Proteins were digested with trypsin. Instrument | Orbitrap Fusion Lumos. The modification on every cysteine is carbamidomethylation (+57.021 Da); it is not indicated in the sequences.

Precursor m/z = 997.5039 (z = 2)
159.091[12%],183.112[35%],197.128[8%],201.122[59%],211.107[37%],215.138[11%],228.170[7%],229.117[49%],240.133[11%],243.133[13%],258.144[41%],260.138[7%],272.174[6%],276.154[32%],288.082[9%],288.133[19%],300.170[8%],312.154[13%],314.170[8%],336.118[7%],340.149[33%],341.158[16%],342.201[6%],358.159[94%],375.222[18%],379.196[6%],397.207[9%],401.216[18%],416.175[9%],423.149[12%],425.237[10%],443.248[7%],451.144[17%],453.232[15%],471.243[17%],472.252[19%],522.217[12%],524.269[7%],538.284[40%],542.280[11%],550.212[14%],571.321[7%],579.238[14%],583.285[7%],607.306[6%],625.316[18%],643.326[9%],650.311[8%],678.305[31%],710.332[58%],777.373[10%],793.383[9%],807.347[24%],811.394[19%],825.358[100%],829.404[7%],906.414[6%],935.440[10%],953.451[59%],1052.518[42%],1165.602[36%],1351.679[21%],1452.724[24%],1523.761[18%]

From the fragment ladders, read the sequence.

The neutral mass calculated from the precursor m/z 997.5039 and charge 2+ is 1992.993 Da.

y ladder (C-terminus first), start = water + proton (19.018):
y2 276.154: +257.136 = a gap that could be A + W, or E + K, or R + T
y3 375.222: +99.068 = V
y4 538.284: +163.062 = Y
y6 710.332: +172.048 = a gap that could be D + G
y7 825.358: +115.026 = D
y8 953.451: +128.093 = K
y9 1052.518: +99.067 = V
y10 1165.602: +113.084 = L/I
y11 1351.679: +186.077 = W
y12 1452.724: +101.045 = T
y13 1523.761: +71.037 = A
Subtract the last y ion from the whole peptide (MH+): 470.24 = a gap that this step does not resolve

b series from the N-terminal end, starting value H+ (1.007):
b2 229.117: +228.110 = a gap that could be D + L/I, or E + V, or M + P
b3 358.159: +129.042 = E
b4 471.243: +113.084 = L/I
b5 542.280: +71.037 = A
b6 643.326: +101.046 = T
b7 829.404: +186.078 = W

Combined: [228.110]ELATWLVKD[172.048]YV[257.136]. These steps give only the mass of each gap. Leu and Ile weigh the same, so both are written L.

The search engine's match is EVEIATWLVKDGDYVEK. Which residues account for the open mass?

EV weighs 228.111, for the gap of 228.110.
GD weighs 172.048, for the gap of 172.048.
EK weighs 257.138, for the gap of 257.136.
Total: 1993.004 Da calculated, 1992.993 Da from the precursor.

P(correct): 99%
Identified fragments:
m/z 276.154: y2
m/z 375.222: y3
m/z 538.284: y4
m/z 710.332: y6
m/z 825.358: y7
m/z 953.451: y8
m/z 1052.518: y9
m/z 1165.602: y10
m/z 1351.679: y11
m/z 1452.724: y12
m/z 1523.761: y13
m/z 229.117: b2
m/z 358.159: b3
m/z 471.243: b4
m/z 542.280: b5
m/z 643.326: b6
m/z 829.404: b7
m/z 258.144: y2-H2O
m/z 807.347: y7-H2O
m/z 935.440: y8-H2O
m/z 211.107: b2-H2O
m/z 340.149: b3-H2O
m/z 453.232: b4-H2O
m/z 524.269: b5-H2O
m/z 625.316: b6-H2O
m/z 811.394: b7-H2O
m/z 201.122: a2
m/z 443.248: a4
m/z 215.138: internal-EI-CO
m/z 228.170: internal-VK
m/z 243.133: internal-EI
m/z 260.138: internal-TW-CO
m/z 272.174: internal-WL-CO
m/z 288.082: internal-DGD
m/z 288.133: internal-TW
m/z 300.170: internal-WL
m/z 314.170: internal-EIA
m/z 336.118: internal-GDY
m/z 342.201: internal-VEI
m/z 401.216: internal-TWL
m/z 416.175: internal-KDGD
m/z 451.144: internal-DGDY
m/z 472.252: internal-IATW
m/z 159.091: imm(W)